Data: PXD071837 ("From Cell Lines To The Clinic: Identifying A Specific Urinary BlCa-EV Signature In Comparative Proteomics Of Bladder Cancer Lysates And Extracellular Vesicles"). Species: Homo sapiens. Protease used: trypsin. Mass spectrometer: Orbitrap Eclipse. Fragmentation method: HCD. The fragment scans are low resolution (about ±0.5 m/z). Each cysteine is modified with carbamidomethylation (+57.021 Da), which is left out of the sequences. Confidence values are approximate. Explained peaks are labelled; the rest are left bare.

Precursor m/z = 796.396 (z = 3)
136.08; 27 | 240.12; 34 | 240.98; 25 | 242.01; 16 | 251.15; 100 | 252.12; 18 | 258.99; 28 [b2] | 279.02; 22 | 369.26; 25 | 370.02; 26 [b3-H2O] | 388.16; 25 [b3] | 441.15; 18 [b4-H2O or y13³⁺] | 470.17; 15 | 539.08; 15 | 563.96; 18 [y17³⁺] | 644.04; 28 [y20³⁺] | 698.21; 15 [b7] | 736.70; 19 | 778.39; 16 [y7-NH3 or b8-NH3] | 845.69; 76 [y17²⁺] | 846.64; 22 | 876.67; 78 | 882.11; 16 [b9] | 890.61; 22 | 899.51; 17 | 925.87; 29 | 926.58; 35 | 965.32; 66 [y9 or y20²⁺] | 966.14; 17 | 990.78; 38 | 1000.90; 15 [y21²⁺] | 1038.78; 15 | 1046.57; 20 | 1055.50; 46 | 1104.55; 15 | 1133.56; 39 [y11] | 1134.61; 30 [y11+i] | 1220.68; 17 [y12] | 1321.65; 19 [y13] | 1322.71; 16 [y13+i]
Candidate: EEEAPAAPSLATSPALGHPESTPK (high)
Calculated mass: 2386.1652 Da
Explained intensity: 41%
Cleavages seen: 8 of 23
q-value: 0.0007
Protein match: MICAL-like protein 1 (MICALL1, Q8N3F8)
Location: 435-458
Organism: Homo sapiens